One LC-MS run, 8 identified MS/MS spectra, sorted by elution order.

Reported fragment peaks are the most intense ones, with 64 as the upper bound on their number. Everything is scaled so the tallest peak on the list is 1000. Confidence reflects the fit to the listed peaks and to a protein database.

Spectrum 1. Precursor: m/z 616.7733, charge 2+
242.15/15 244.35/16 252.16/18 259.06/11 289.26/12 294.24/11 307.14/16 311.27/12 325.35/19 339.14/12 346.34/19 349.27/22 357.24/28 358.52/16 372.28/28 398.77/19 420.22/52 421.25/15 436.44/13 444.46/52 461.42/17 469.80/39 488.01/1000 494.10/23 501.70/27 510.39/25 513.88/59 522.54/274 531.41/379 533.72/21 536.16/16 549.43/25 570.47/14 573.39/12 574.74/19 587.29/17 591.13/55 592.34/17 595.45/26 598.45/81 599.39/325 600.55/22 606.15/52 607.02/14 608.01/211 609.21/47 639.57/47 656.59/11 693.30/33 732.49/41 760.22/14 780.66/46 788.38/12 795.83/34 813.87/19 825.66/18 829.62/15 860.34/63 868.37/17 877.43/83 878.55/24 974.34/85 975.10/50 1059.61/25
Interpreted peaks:
y2 349.27
y3 420.22
y3+i 421.25
y9²⁺ 488.01
y10²⁺ 531.41
y4 549.43
y5 606.15
y5+i 607.02
prec-H2O²⁺ 608.01
y6 693.30
y8-NH3 860.34
y8 877.43
y8+i 878.55
y9 974.34
Suggested sequence: GNSPPSSGEAC[+71.0371]R
Est. probability: 90%

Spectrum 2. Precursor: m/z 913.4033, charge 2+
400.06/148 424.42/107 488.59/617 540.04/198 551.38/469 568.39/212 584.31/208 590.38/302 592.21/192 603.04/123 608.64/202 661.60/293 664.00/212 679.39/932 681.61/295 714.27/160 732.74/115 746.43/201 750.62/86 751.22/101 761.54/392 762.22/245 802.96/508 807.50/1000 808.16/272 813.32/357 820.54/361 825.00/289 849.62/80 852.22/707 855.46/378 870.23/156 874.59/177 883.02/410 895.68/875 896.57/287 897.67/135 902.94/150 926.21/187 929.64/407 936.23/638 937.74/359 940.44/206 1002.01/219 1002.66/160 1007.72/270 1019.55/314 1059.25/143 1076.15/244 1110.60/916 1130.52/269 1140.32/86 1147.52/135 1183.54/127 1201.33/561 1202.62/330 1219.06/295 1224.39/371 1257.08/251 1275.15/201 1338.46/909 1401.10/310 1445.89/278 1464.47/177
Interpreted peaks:
y5 551.38
b6-H2O 584.31
y7 679.39
y9 807.50
y16²⁺ 820.54
b9 1019.55
y11 1110.60
b11-NH3 1130.52
b11 1147.52
Suggested sequence: ADTSLNNC[+71.0371]EGAAGSTSEK
Est. probability: 90%

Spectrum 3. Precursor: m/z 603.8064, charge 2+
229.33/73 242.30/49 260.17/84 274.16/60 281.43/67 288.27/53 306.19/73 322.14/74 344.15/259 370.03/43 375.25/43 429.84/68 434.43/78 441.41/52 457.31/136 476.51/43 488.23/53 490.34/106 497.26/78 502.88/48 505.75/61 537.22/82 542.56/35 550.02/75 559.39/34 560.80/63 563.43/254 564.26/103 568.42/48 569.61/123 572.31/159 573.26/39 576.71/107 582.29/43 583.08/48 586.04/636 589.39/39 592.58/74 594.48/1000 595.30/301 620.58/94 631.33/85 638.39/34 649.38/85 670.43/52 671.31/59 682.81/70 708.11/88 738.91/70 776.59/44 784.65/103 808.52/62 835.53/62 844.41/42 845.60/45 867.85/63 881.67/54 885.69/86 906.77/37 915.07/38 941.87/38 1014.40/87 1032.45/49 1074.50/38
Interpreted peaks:
b2 322.14
b4 537.22
y5 569.61
prec-H2O²⁺ 594.48
b5 638.39
y6 670.43
y7 784.65
y8 885.69
Suggested sequence: C[+71.0371]M[+15.9949]TNTPVVVR
Est. probability: 90%

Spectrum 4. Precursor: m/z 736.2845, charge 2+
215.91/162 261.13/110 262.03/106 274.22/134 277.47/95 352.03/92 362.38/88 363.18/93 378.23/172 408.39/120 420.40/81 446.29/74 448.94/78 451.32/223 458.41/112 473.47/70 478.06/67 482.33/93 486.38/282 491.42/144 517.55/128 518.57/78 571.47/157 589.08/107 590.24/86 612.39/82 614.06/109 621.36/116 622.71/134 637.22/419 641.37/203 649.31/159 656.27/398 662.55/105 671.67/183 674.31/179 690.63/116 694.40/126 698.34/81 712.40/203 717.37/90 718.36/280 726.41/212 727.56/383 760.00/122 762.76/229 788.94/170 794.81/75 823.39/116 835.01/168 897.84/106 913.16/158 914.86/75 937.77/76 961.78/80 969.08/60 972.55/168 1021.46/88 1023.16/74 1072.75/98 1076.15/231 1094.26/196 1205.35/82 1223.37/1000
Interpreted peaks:
y3 378.23
y4 448.94
b3 451.32
b5 637.22
y6 649.31
b6 694.40
prec-H2O²⁺ 727.56
b7 823.39
y10 1021.46
b9 1023.16
b10 1094.26
b11-H2O 1205.35
b11 1223.37
Suggested sequence: FEC[+71.0371]GEGEEAAETE
Est. probability: 90%

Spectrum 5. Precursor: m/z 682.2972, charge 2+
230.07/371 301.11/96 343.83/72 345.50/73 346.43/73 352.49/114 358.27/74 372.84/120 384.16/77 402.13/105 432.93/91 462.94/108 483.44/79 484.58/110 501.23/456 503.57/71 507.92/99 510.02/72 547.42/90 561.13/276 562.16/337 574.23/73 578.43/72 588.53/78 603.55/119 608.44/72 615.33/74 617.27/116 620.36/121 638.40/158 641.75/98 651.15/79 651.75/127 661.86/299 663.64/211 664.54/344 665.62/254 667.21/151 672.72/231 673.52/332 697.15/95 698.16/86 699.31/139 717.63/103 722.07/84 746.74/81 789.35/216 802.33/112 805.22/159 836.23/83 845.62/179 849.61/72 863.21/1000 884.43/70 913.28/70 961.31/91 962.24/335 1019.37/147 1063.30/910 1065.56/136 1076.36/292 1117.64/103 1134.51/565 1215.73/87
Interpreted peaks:
b2 230.07
b3 301.11
b4-H2O 384.16
b4 402.13
y4-H2O 501.23
y8 962.24
b9 1019.37
y9 1063.30
b10 1076.36
y10 1134.51
Suggested sequence: DNATC[+71.0371]DGPC[+71.0371]GLR
Est. probability: 90%

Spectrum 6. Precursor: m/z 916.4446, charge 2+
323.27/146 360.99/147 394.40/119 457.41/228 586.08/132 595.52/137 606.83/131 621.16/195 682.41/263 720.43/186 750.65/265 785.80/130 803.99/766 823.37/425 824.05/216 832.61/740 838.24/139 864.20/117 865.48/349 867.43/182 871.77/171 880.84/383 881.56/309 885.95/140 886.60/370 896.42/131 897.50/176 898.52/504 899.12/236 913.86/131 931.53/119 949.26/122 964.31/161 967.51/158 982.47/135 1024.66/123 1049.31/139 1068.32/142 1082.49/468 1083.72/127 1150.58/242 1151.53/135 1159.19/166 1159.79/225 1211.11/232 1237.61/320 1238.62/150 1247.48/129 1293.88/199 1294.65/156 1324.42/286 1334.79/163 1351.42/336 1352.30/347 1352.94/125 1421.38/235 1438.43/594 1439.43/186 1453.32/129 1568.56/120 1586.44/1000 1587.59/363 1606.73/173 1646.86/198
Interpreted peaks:
y5 or b6 621.16
y9 1082.49
b12 1324.42
Suggested sequence: SFVSISEATDC[+71.0371]LVDFK
Est. probability: 90%

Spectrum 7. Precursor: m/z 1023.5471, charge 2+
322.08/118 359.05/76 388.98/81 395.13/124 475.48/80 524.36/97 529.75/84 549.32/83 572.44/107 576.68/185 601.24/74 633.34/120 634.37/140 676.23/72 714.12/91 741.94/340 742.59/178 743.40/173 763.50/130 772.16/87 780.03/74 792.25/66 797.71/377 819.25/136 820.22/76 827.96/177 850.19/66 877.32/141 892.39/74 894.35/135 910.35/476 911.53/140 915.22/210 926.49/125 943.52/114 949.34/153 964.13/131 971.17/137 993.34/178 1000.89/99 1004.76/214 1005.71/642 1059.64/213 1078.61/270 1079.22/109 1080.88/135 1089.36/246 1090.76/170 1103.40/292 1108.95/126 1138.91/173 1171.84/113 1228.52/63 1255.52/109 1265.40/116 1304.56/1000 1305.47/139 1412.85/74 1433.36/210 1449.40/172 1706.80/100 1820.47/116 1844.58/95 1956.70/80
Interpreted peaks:
b3-H2O 322.08
y5 634.37
b7 741.94
y6-NH3 780.03
y6 797.71
b9-H2O 892.39
b9 or y16²⁺ 910.35
y7 926.49
y11 1304.56
y11+i 1305.47
b13 1412.85
y15 1706.80
Suggested sequence: ILIDTGEPAIPEYISC[+71.0371]LK
Est. probability: 85%
Also possible: ILIDTGEPAPIEYISC[+71.0371]LK - 5%
Two adjacent residues could be the other way round.

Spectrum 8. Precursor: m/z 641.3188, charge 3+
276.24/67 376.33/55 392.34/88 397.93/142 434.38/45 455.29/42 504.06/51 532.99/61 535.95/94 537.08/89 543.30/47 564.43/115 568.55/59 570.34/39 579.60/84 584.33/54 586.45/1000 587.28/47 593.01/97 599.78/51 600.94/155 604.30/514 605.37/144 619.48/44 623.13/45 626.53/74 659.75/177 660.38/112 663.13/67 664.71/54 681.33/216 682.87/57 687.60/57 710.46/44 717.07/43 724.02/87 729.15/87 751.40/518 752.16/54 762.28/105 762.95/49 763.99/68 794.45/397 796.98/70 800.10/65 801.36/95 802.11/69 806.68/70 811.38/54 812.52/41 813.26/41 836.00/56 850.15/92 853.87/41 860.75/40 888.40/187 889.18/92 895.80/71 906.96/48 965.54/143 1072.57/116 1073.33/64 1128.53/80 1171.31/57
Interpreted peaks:
y6²⁺ 376.33
y3 392.34
b7²⁺ 397.93
b4 455.29
b10²⁺ 586.45
y5 604.30
y5+i 605.37
b11²⁺ 659.75
b6 681.33
y6 751.40
b7 794.45
b14²⁺ 801.36
b15²⁺ 888.40
y8 965.54
b9 1072.57
y9 1128.53
Suggested sequence: HGYPLIIYDVFPDAC[+71.0371]K
Est. probability: 90%

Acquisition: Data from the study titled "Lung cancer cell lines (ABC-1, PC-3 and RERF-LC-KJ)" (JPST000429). The sample originates from Homo sapiens. Recorded for this sample: strain: ABC-1; material: cells; health: lung adenocarcinoma. Digestion of the proteins employed trypsin. Run on LTQ Orbitrap, fragmented with CID. MS2 resolution: low (0.5 m/z tolerance).